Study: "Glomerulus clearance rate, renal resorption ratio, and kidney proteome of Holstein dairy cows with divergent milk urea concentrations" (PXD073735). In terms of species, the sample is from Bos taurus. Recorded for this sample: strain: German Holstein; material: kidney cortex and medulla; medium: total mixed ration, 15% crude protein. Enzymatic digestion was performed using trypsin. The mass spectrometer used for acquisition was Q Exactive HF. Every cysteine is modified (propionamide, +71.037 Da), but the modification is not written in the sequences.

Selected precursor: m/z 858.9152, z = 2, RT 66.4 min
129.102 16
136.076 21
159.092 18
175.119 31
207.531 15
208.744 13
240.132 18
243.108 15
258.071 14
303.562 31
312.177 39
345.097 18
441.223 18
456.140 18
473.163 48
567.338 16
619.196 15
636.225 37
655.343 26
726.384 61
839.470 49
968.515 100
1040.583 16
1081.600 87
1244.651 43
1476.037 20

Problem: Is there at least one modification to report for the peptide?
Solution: None to report.

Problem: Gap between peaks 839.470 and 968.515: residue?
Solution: Between the peaks lies a gap of 129.045, matching glutamate (E), for which the residue mass is 129.043.

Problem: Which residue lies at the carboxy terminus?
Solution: R = arginine.

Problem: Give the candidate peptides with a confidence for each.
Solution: {"DDNQYLELATLEHR": 0.99}

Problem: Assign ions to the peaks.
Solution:
m/z 175.12: y_1
m/z 312.18: y_2
m/z 441.22: y_3
m/z 655.34: y_5
m/z 726.38: y_6
m/z 839.47: y_7
m/z 968.52: y_8
m/z 1081.60: y_9
m/z 1244.65: y_10
m/z 473.16: b_4
m/z 636.23: b_5
m/z 456.14: b_4-NH3
m/z 619.20: b_5-NH3
m/z 243.11: internal NQ
m/z 136.08: imm. Y

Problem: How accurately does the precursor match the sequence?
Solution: Theoretical m/z 858.9130; mass error +2.5 ppm.

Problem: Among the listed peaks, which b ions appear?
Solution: b4 and b5.

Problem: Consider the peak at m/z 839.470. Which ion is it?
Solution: What appears at m/z 839.470 is y_7, namely the last 7 residues (LATLEHR), charge 1+.